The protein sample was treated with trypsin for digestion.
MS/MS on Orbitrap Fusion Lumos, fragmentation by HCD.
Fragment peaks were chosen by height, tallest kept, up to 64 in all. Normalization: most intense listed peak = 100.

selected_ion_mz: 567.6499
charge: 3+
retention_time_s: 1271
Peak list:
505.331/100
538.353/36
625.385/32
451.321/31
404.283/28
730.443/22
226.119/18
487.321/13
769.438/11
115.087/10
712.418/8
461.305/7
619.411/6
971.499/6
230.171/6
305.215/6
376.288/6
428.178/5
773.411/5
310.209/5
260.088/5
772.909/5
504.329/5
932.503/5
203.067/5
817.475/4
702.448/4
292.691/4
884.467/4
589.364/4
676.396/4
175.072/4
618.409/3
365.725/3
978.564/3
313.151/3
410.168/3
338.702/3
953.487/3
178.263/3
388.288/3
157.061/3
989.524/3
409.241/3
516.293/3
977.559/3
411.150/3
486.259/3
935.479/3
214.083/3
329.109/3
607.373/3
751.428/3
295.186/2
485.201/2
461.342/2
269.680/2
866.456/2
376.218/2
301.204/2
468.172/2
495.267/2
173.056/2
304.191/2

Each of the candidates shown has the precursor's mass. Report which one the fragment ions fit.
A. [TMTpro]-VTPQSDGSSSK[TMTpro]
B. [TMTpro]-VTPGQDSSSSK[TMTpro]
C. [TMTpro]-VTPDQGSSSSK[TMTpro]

A, [TMTpro]-VTPQSDGSSSK[TMTpro].

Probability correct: 0.99
Fragment ions:
- 451.321: y1
- 538.353: y2
- 269.680: y2^2
- 625.385: y3
- 712.418: y4
- 769.438: y5
- 884.467: y6
- 971.499: y7
- 404.283: b1
- 505.331: b2
- 730.443: b4
- 817.475: b5
- 932.503: b6
- 989.524: b7
- 607.373: y3-H2O
- 304.191: y3-H2O^2
- 751.428: y5-H2O
- 376.218: y5-H2O^2
- 866.456: y6-H2O
- 953.487: y7-H2O
- 487.321: b2-H2O
- 376.288: a1
- 702.448: a4
- 157.061: int SS-H2O
- 173.056: int DG
- 175.072: int SS
- 203.067: int SD
- 226.119: int PQ
- 260.088: int SDG
- 313.151: int PQS
- 428.178: int PQSD
- 485.201: int PQSDG
- 305.215: cleaved tag